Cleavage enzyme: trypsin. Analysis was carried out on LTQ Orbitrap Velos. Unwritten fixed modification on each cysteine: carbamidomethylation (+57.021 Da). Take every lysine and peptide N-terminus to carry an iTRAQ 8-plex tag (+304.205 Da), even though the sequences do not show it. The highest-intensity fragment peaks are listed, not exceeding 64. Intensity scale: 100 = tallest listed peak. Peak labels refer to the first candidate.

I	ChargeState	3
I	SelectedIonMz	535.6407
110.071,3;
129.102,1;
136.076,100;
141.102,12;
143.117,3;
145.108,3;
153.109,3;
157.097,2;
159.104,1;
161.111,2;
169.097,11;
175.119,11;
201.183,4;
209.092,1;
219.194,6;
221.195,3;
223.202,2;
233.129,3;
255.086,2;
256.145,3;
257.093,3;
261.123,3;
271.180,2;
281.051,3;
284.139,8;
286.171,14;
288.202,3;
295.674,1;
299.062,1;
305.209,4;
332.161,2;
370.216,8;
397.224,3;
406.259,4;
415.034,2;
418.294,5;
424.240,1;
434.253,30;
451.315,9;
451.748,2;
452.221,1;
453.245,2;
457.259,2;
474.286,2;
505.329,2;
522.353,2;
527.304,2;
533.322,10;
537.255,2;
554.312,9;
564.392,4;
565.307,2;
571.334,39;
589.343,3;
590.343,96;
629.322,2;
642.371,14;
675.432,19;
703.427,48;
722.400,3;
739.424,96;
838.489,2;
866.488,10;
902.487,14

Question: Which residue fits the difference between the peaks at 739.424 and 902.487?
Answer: Between the peaks lies a gap of 163.063, matching tyrosine (Y), for which the residue mass is 163.063.

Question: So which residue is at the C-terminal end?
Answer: That is arginine (R).

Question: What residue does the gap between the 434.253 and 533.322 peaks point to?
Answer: Here the gap is 99.069, a match for valine (V) with its residue mass of 99.068.

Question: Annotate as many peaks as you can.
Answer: 129.102: internal-VG-CO; 136.076: Y immonium; 141.102: internal-PA-CO; 157.097: internal-VG; 169.097: internal-PA; 175.119: y1; 233.129: internal-YP-CO; 256.145: internal-PW-CO; 261.123: internal-YP; 271.180: y2-NH3; 284.139: internal-PW; 286.171: y4^2+; 288.202: y2; 332.161: internal-YPA; 370.216: y6^2+; 397.224: internal-PWI; 406.259: a1; 434.253: b1; 451.748: y7^2+; 457.259: y3-NH3; 474.286: y3; 505.329: a2; 533.322: b2; 554.312: y4-NH3; 571.334: y4; 590.343: b3; 642.371: y5; 675.432: a4; 703.427: b4; 722.400: y6-NH3; 739.424: y6; 866.488: b5; 902.487: y7

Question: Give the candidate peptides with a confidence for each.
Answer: EVGIYPAPWIR
Certainty: almost certain

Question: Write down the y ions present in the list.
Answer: y1, y2, y3, y4, y5, y6 and y7.